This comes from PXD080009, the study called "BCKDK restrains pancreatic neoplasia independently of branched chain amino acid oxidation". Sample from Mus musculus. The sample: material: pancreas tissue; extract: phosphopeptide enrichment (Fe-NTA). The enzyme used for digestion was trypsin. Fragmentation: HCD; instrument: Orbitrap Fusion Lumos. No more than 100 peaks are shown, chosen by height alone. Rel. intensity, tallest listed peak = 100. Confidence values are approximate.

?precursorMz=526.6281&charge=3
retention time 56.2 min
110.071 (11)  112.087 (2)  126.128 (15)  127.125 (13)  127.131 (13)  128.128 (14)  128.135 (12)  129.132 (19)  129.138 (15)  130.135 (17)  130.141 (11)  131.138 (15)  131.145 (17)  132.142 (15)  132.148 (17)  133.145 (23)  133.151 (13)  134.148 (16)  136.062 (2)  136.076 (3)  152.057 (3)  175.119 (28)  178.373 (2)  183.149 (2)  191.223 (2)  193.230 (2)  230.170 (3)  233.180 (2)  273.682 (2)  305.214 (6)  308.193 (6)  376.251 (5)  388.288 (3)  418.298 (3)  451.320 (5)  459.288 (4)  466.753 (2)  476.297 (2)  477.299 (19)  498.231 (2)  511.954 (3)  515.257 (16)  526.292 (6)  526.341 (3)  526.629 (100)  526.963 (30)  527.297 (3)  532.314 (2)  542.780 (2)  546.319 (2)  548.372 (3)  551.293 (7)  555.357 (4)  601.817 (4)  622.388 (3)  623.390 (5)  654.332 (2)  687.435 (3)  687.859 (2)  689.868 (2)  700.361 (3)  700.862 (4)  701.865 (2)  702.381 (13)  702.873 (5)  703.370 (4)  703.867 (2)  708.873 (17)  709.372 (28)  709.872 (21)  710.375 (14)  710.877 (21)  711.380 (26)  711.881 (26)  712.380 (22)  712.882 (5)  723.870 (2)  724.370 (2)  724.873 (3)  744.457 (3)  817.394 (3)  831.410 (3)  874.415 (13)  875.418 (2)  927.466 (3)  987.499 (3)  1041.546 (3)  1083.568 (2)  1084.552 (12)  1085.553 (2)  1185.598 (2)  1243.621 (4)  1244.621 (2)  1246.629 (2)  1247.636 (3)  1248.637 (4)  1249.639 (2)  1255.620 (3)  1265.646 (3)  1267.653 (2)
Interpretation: [TMTpro]-ATPLGYRPQDR
Estimated probability: 0.99
Runners-up: none close
Modified residues: a TMTpro tag on the N-terminus; Formula: C63[13C]7H113N19[15N]2O20; Theoretical neutral mass: 1576.8646 Da; Precursor error: -1.4 ppm; Share of listed intensity explained: 62%; Backbone bonds with an ion: 6 of 10; Protein match: Bile salt-activated lipase (Cel, Q64285); Position in protein: 468-478; Species: Mus musculus; Order not shown by the fragments: P3-L4, Y6-R7, P8-D10
Marked peaks: 112.09 is Imm-R-NH3, 126.13 is reporter, 127.13 is reporter, 127.13 is reporter, 128.13 is reporter, 128.14 is reporter, 129.13 is reporter, 129.14 is reporter, 130.14 is reporter, 130.14 is reporter, 131.14 is reporter, 131.15 is reporter, 132.14 is reporter, 132.15 is reporter, 133.15 is reporter, 133.15 is reporter, 134.15 is reporter, 136.08 is Imm-Y, 175.12 is y1, 305.21 is intact tag, 376.25 is b1, 459.29 is b2-H2O, 477.30 is b2, 498.23 is y4-NH3, 515.26 is y4, 526.63 is p 3+, 526.96 is p 3+ 13C, 527.30 is p 3+ 13C2, 532.31 is b7 2+, 542.78 is y9-NH3 2+, 551.29 is y9 2+, 601.82 is y10 2+, 654.33 is y5-NH3, 687.44 is b4, 702.38 is b10 2+, 744.46 is b5, 817.39 is y6-NH3, 874.42 is y7-NH3, 875.42 is y7-NH3 13C, 987.50 is y8-NH3, 1083.57 is y9-H2O, 1084.55 is y9-NH3, 1085.55 is y9-NH3 13C, 1185.60 is y10-NH3